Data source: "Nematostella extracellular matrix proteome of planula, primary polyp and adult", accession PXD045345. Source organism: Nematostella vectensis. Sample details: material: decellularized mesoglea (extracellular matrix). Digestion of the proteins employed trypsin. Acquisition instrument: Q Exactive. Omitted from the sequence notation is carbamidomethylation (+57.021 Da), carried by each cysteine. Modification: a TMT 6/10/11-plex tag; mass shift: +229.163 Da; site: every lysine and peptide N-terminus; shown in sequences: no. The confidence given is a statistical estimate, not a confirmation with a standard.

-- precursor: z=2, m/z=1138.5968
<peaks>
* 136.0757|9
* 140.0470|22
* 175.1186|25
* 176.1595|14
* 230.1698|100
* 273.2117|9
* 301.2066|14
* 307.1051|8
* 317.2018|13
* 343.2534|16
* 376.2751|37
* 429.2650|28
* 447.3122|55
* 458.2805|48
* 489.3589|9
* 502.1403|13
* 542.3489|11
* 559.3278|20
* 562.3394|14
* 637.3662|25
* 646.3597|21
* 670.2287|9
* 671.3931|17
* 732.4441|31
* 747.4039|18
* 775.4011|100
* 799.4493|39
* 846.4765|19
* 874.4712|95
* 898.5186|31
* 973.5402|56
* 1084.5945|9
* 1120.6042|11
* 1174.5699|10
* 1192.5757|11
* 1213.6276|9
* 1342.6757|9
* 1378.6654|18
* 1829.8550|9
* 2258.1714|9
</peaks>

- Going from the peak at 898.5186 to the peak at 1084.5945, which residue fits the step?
  The step is 186.0759; tryptophan (W) has residue mass 186.0793 and matches it.

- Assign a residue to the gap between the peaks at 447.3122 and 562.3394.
  A difference of 115.0272 is observed; it matches aspartate (D), residue mass 115.0269.

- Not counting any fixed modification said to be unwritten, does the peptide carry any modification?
  No, none to report.

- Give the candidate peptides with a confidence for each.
  AQLEQVWEESDGLDAK 0.99

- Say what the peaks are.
  230.1698 -> cleaved tag, 447.3122 -> y2, 799.4493 -> b5, 376.2751 -> y1, 732.4441 -> y5, 898.5186 -> b6, 429.2650 -> b2, 1378.6654 -> y10, 671.3931 -> b4, 562.3394 -> y3, 301.2066 -> b1, 542.3489 -> b3, 1174.5699 -> y9-H2O, 1342.6757 -> b9, 1084.5945 -> b7, 273.2117 -> a1

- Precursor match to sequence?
  Against the calculated m/z of 1138.5942, the error is +2.3 ppm.

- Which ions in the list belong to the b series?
  b1, b2, b3, b4, b5, b6, b7 and b9.